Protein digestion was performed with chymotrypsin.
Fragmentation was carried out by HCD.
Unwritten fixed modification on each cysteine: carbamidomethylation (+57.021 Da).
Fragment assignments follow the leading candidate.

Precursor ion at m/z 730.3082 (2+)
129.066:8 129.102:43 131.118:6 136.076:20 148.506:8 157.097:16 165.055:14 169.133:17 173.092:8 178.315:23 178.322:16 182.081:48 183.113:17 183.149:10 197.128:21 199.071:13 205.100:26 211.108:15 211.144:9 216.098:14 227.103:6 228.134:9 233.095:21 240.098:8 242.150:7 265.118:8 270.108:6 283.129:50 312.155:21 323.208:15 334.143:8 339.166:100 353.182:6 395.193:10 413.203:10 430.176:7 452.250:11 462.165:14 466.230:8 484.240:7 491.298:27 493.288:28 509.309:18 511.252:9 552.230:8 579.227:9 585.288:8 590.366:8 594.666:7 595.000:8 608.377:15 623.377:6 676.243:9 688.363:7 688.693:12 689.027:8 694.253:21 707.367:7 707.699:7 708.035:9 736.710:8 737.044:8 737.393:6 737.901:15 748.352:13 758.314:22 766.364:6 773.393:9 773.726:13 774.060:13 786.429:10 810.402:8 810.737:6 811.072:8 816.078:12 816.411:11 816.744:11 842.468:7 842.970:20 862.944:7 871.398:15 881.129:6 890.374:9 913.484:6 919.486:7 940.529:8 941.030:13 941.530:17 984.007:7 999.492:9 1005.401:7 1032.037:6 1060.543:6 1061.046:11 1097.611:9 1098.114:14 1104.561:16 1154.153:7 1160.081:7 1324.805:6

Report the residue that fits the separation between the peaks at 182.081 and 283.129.
Taking the difference yields 101.048, in agreement with threonine (T), residue mass 101.048.

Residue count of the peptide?
It has 13 residues.

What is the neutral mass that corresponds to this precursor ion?
Evaluating 2 × (m/z − 1.00728) gives 1458.602 Da.

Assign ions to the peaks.
182.081: y_1+ +Y; 283.129: y_2+ +T; 766.364: y_7+; 233.095: b_2+ +TM; 334.143: b_3+ +T; 579.227: b_5+ +NM; 694.253: b_6+ +D; 890.374: b_8+ +PV; 1005.401: b_9+ +D; 265.118: y_2-H2O+; 552.230: y_5-H2O+; 748.352: y_7-H2O+; 430.176: b_4-H2O+; 676.243: b_6-H2O+; 205.100: a_2+; 312.155: internal DPV; 413.203: internal PVDT; 462.165: internal TNMD; 484.240: internal PVDTA; 585.288: internal PVDTAT; 136.076: immonium Y

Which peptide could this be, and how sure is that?
1) TMTNMDPVDTATY - near certain

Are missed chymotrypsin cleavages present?
No site was missed.

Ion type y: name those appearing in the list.
y1, y2 and y7.

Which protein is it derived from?
Immunoglobulin heavy variable 2-70D (IGHV2-70D, A0A0C4DH43), residues 102 to 114; the same sequence is also encoded elsewhere (other genes: 3).

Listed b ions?
b2, b3, b5, b6, b8 and b9.